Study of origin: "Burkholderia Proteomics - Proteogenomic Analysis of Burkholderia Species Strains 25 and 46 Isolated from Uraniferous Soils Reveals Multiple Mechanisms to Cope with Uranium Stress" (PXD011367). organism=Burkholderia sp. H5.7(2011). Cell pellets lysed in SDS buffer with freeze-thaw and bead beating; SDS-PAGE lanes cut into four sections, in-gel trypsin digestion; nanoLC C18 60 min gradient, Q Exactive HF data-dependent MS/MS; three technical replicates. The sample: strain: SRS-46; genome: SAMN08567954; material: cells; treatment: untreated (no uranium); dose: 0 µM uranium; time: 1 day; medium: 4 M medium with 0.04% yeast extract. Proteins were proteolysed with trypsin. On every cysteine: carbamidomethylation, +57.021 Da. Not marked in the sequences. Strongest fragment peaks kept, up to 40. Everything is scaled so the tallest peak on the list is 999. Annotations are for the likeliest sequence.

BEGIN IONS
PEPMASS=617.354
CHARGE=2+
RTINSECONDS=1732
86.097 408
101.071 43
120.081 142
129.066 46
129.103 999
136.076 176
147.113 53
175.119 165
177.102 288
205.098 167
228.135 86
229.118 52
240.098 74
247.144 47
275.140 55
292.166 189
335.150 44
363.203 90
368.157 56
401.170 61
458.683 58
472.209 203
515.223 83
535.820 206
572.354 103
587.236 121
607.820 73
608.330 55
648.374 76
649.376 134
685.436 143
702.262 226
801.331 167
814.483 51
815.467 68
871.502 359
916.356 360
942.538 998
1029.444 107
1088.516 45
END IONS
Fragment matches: y1 +R at 175.12 | y5 at 572.35 | y6 +L at 685.44 | y7 +E at 814.48 | y8 +G at 871.50 | y9 +A at 942.54 | y10(2+) +K at 535.82 | b2 +YK at 292.17 | b3 +A at 363.20 | b5(2+) +GE at 275.14 | int. AG at 129.07 | int. QV at 228.14 | immonium L/I at 86.10 | immonium Q at 101.07 | immonium Y at 136.08
Best candidate: YKAGELAQVVR
Probability correct: 0.99
Mods: none; Elemental formula: C55H92N16O16; Calculated mass: 1232.6877 Da; Matched intensity: 45%; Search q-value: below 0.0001; Observed mass: 1232.693 Da; Stretches of unproven order: A7-V10